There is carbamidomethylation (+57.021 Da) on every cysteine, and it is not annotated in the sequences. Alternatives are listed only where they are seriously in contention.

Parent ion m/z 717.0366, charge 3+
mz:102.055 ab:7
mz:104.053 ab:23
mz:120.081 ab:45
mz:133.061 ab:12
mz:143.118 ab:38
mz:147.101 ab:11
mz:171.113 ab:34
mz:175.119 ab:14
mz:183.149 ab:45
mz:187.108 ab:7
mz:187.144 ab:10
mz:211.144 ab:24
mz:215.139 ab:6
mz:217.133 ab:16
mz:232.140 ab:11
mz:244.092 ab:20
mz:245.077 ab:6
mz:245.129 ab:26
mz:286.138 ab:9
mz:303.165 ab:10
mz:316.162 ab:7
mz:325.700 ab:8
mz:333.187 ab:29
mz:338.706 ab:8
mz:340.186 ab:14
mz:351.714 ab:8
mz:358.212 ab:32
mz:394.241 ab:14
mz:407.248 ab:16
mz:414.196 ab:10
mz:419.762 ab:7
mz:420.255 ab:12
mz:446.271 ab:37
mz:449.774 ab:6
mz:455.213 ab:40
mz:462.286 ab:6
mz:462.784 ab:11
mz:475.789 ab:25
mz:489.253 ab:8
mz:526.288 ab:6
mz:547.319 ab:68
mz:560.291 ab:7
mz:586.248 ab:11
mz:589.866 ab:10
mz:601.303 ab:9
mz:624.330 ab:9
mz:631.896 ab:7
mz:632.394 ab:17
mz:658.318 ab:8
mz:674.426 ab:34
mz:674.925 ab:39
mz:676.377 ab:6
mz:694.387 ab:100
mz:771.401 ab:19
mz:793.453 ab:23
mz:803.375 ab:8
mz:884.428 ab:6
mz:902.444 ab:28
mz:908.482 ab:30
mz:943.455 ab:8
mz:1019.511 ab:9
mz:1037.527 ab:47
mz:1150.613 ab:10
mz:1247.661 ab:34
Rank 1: AVDQPFLMPIEDVFTITGR
Reliability: 99%
Mods: none
Formula: C98H153N23O29S
Calculated mass: 2148.0925 Da
Share of listed intensity explained: 74%
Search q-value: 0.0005
Precursor neutral mass: 2148.088 Da
Residues the ladder does not order: A1-V2, P5-F6
Fragment ions: 102.055 = immonium E; 104.053 = immonium M; 120.081 = immonium F; 143.118 = a2+; 171.113 = b2+; 175.119 = y1+; 183.149 = int(PI-CO); 187.144 = int(TI-CO); 211.144 = int(PI); 215.139 = int(TI); 217.133 = int(PF-CO); 232.140 = y2+; 244.092 = int(DQ); 245.077 = int(ED); 245.129 = int(PF); 286.138 = b3+; 316.162 = y3-NH3+; 333.187 = y3+; 340.186 = int(PIE); 358.212 = int(PFL); 414.196 = b4+; 446.271 = y4+; 455.213 = int(PIED); 489.253 = int(PFLM); 547.319 = y5+; 624.330 = y11++; 658.318 = b6+; 676.377 = y6-H2O+; 694.387 = y6+; 771.401 = b7+; 793.453 = y7+; 884.428 = b8-H2O+; 902.444 = b8+; 908.482 = y8+; 1019.511 = y9-H2O+; 1037.527 = y9+; 1150.613 = y10+; 1247.661 = y11+

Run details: The proteins underwent trypsin digestion. Acquisition details: instrument Q Exactive HF, fragmentation HCD.